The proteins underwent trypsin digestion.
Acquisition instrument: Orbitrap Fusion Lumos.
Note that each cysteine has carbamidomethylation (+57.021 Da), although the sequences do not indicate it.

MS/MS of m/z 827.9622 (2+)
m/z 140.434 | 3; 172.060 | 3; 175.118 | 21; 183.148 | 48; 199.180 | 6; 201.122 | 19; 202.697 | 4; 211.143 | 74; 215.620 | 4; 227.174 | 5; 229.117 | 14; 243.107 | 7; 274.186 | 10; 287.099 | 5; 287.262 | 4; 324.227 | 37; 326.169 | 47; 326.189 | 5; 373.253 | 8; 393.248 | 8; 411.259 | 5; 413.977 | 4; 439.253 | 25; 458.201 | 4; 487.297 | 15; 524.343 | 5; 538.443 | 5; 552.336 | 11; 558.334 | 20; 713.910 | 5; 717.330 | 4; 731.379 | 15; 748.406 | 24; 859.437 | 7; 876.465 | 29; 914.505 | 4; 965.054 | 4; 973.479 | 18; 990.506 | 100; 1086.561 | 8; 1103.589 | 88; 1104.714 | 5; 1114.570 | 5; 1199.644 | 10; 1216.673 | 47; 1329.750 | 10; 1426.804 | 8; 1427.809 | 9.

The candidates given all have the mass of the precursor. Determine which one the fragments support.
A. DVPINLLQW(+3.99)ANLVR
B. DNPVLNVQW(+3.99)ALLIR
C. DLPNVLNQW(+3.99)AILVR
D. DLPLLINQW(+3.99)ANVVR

Answer: D
The b and y ion matches total 2 for A, 1 for B, 7 for C and 17 for D.

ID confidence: 90%
Matched peaks:
175.118	y1
274.186	y2
373.253	y3
487.297	y4
558.334	y5
748.406	y6
876.465	y7
990.506	y8
1103.589	y9
1216.673	y10
1329.750	y11
1426.804	y12
713.910	y12++
229.117	b2
326.169	b3
439.253	b4
552.336	b5
731.379	y6-NH3
859.437	y7-NH3
973.479	y8-NH3
1086.561	y9-NH3
1199.644	y10-NH3
201.122	a2
411.259	a4
524.343	a5
183.148	internal LP-CO
199.180	internal LL-CO
211.143	internal LP
227.174	internal LL
243.107	internal NQ
324.227	internal LPL
1427.809	y12 isotope